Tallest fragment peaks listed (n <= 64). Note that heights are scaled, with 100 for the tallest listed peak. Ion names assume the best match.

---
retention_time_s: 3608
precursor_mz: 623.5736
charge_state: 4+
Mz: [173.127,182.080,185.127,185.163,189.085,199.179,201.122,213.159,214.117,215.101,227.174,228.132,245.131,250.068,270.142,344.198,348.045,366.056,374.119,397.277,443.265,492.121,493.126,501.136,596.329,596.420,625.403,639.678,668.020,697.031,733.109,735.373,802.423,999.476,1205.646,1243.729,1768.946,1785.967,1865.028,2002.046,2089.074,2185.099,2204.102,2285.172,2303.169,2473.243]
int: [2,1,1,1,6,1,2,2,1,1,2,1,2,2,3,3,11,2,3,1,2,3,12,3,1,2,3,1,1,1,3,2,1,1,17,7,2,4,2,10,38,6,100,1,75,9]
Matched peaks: 173.127 int TV-CO, 185.163 int VI-CO, 189.085 b2, 201.122 int TV, 213.159 int VI, 215.101 int VD, 270.142 b3-H2O, 668.020 y17+++, 697.031 y18+++, 735.373 y19+++, 1205.646 y10, 1768.946 y15-NH3, 1785.967 y15, 2002.046 y17, 2089.074 y18, 2204.102 y19, 2285.172 y20-H2O, 2303.169 y20
Top candidate: STVDSSEPVIRDQRTPLGTMRF-(amid) (90%)
Formula: C105H175N33O35S
Precursor mass error: +0.2 ppm
Intensity explained: 76%
Bonds covered: 6 of 21
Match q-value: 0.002
Protein match: FMRFamide-like neuropeptides 3 (flp-3, Q23212)
Protein positions: 61-82
Species: Caenorhabditis elegans

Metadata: The sample was sourced from Caenorhabditis elegans. The study asks how activating the endoplasmic reticulum unfolded protein response in glia signals to peripheral tissues in C. elegans, and which neuropeptides are involved. Endogenous neuropeptides were profiled in day 2 adult worms from different strains, with ten replicates per strain, alongside genetic screens that pointed to FLP-17. Sample conditions: material: whole worms (adult hermaphrodites); time: day 2 of adulthood; medium: liquid culture with E. coli OP50; extract: methanol/water/acetic acid peptide extract, delipidated, size-excluded, C18 desalted. Protease: none. Analysis was carried out on Q Exactive.